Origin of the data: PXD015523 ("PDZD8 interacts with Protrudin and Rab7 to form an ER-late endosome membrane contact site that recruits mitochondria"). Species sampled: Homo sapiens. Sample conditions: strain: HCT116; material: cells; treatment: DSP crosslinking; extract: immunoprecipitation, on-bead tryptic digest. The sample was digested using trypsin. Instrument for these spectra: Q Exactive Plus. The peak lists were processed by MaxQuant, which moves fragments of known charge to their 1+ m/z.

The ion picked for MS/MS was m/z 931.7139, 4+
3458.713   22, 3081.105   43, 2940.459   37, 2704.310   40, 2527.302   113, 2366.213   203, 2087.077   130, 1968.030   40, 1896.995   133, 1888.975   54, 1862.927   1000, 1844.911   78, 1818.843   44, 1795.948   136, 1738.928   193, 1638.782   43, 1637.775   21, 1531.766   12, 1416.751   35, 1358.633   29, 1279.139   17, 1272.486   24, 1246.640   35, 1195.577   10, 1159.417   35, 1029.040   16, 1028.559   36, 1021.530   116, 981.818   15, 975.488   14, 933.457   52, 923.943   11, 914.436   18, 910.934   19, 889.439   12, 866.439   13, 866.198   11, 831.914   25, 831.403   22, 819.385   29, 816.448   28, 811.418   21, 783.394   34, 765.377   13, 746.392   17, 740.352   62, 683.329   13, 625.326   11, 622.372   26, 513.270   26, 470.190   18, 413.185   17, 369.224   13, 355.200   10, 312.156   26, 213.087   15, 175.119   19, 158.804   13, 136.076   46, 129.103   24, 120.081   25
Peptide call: SAPKEPPGLPRPLGSFPC(+57.02)PTPQEDFPALGGPC(+57.02)PPR - 0.90
Chemical formula: C167H255N45O48S2; Bond coverage: 9 of 34; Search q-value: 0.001; Protein: E3 ubiquitin-protein ligase ZNF598 (ZNF598, Q86UK7); Position in protein: 645-679; Species: Homo sapiens; Precursor neutral mass: 3722.826 Da; Order not shown by the fragments: S1-E5, P6-F16, P17-C18, P19-T20, P21-F25, P26-L28, G30-C32
Fragment annotation: {"120.081": "F immonium", "175.119": "y1", "369.224": "y3", "513.270": "b5", "683.329": "y6", "740.352": "y7", "816.448": "b16^2", "819.385": "y15^2", "1021.530": "y10", "1637.775": "y15", "1818.843": "y17-17", "1888.975": "b18", "1968.030": "b19-18", "2087.077": "b20"}